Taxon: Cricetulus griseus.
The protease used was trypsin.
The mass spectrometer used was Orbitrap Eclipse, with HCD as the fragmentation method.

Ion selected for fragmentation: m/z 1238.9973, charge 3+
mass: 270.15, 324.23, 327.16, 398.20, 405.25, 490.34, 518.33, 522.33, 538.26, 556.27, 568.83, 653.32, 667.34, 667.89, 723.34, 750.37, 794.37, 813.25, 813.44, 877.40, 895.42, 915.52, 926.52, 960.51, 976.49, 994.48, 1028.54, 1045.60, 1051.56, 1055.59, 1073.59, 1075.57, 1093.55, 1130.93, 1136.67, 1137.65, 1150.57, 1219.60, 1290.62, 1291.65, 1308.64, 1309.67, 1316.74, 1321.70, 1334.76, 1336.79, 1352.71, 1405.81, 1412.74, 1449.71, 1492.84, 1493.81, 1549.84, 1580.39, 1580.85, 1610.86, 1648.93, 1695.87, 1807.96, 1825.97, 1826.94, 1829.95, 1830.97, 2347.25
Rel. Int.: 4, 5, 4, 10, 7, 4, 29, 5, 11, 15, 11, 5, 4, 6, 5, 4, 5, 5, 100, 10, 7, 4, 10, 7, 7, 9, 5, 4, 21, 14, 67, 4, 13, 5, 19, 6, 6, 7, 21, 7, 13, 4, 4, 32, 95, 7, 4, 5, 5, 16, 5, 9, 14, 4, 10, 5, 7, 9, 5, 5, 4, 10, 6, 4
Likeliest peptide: ASPATQPPPLLPPSATGPDATVVGSAPTPLLPPSATAAAK
Probability: 90%
Monoisotopic mass: 3713.9880 Da
Mass error: -4.8 ppm
Bonds covered: 14 of 39
Protein match: KH domain-containing, RNA-binding, signal transduction-associated protein 1 (Khdrbs1, G3H953)
Order taken from the database: A1-A4, T5-Q6, P9-L10, P12-V22, P27-T28, P29-L30, P32-K40
Explained peaks: 813.44 (y9) | 1334.76 (y14) | 1073.59 (b11) | 1321.70 (y29(2+)) | 518.33 (internal PPPLL) | 1136.67 (y12) | 556.27 (b6) | 1549.84 (y17) | 1055.59 (b11-H2O) | 568.83 (y12(2+)) | 538.26 (b6-H2O) | 398.20 (internal PATQ) | 926.52 (y10) | 1648.93 (y18) | 405.25 (internal PPPL) | 960.51 (b10) | 667.89 (y14(2+)) | 522.33 (internal PTPLL) | 653.32 (b7) | 324.23 (internal PLL) | 1492.84 (y16) | 1405.81 (y15) | 1580.39 (y34(2+)) | 327.16 (b4) | 750.37 (b8) | 270.15 (internal PAT) | 1316.74 (y14-H2O) | 1045.60 (a11)